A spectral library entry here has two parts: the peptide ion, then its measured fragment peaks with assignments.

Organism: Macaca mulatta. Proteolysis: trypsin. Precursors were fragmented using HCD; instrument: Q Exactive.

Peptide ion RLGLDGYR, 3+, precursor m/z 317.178
110.071 1
112.087 10 immonium R-NH3
114.103 2
115.087 2
116.071 3
120.081 2
121.603 3
127.050 2
129.114 2 a1
130.097 1
136.076 16 immonium Y
143.118 4 int. LG-CO
145.061 2 int. DG-CO
157.108 5 y1-H2O
158.092 9 y1-NH3
169.595 2 y2²⁺
171.113 2 int. LG
173.056 1 int. DG
173.128 3
174.134 2
175.097 2
175.119 32 y1
183.149 2
193.097 9 int. GY-CO
198.105 1 y3²⁺
206.092 2
217.095 2
221.092 2 int. GY
225.171 4
229.118 1 int. LD
231.075 2
238.100 2
242.197 6 a2
253.165 2 b2-NH3
255.618 1 y4²⁺
268.166 1
270.192 9 b2
273.087 2
290.113 8
299.219 14 a3
309.201 1 b3-H2O
310.186 3 b3-NH3
321.156 3 y2-NH3
327.214 100 b3
338.182 12 y2
360.166 5
378.177 2 y3-NH3
395.203 51 y3
395.284 1
412.303 25 a4
440.298 25 b4
475.194 2
492.219 27 y4-H2O
510.231 23 y4
520.214 1
521.307 2
555.322 3 b5
Match probability: 99%

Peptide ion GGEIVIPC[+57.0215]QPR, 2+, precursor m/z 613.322
101.071 2 immonium Q
102.056 7 immonium E
110.072 3
115.050 10 b2
120.081 17
129.102 4
130.050 2
130.086 2
133.043 4 immonium C(cam)
136.076 10
147.113 1
165.102 2
175.119 2 y1
181.097 1
185.165 4 int. IV-CO
187.071 1 int. GE
197.128 4
201.123 1
207.112 1
213.159 7 int. IV
216.097 1 a3
227.113 1
230.113 1
243.134 5 int. EI
244.092 38 b3
272.171 6 y2
292.132 1
298.140 4
300.156 2 int. GEI
301.188 1
311.171 4
325.152 1
329.188 10
330.182 2
343.161 9
355.070 2
357.066 4
357.176 26 b4
386.149 1 int. PC[+57.0215]Q
411.224 6
425.238 2
428.250 10 a5
438.234 2 b5-H2O
456.245 22 b5
460.287 1
470.261 3
524.309 2
541.335 2 a6
558.279 1
566.303 4
569.329 4 b6
573.371 2
604.216 2
640.286 4 y5-NH3
657.199 2
657.313 100 y5
665.336 1
685.433 6
728.823 2
770.397 37 y6
858.407 1
869.465 29 y7
906.447 1
982.550 2 y8
Match probability: 99%

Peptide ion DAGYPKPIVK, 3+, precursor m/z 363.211
110.072 63
115.087 7
120.081 32
129.102 98 y1-H2O
130.065 51
130.086 30 y1-NH3
132.081 15
136.076 85 immonium Y
141.066 21
143.118 10
147.113 44 y1
155.083 6
159.077 95 a2
159.092 27
166.062 7
169.134 18
170.060 11
175.119 36
183.149 13
187.072 22 b2
187.144 6
193.097 58
197.129 11
199.181 7
211.120 16
211.143 14
212.103 4
221.093 8
225.098 17
226.155 30
228.147 10
228.663 9 y4²⁺
233.166 4
246.128 4
246.182 19 y2
254.155 9
262.670 17
267.655 33
293.153 9
301.130 13
310.215 6 int. PIV
321.157 11
322.188 9
328.196 8
338.181 25
341.237 61 y6²⁺
351.531 4
368.242 7
401.192 7
411.246 13
436.292 4 int. PKPI
437.251 26
439.242 100
456.318 49 y4
509.256 4
524.331 25
534.304 91
535.299 19
552.327 11
584.415 7 y5
587.364 7
590.292 4
681.466 37 y6
801.369 7
Match probability: 99%

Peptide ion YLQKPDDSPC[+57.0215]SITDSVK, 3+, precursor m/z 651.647
101.071 8 immonium Q
110.072 23
115.087 7
129.102 35 y1-H2O
130.086 10 y1-NH3
133.043 10 immonium C(cam)
136.076 100 immonium Y
147.112 37 y1
157.133 12
159.092 78
166.061 7
170.060 64
175.119 28
187.144 9 int. IT-CO
204.113 12
215.138 7 int. IT
219.117 8
237.135 19
240.134 10
244.166 6
246.127 8
249.160 63 a2
258.089 8 int. PC[+57.0215]
274.121 7
277.154 12 b2
298.118 19
300.121 9
315.147 17
333.212 11 y3
405.213 10 b3
471.724 6
495.726 6
503.749 60 y9²⁺
543.241 9
548.747 8
549.288 11 y5
595.258 7
601.755 6
633.760 9
654.263 8
662.370 9 y6
671.300 6
741.984 6
749.410 40 y7
830.876 8
856.382 7
859.438 6
860.421 7 b7
885.172 6
909.426 24 y8
915.454 9
921.433 8
922.431 11
947.438 24 b8
985.444 7
986.427 25
1006.474 22 y9
1029.494 6
1097.466 18
1098.446 7
1115.480 7
1238.128 7
1325.520 7
1420.634 8 y13
Match probability: 99%

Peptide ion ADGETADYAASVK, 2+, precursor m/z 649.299
123.709 9
129.103 17 y1-H2O
136.076 11 immonium Y
141.065 18
147.113 40 y1
159.076 33 a2
185.069 9
185.090 9
187.071 100 b2
208.843 9
219.080 10
244.092 40 b3
270.107 10
289.548 10
327.129 11
333.214 19 y3
373.136 36 b4
404.249 12 y4
456.169 10 b5-H2O
475.284 14 y5
638.349 17 y6
753.374 51 y7
824.415 63 y8
925.463 87 y9
Match probability: 99%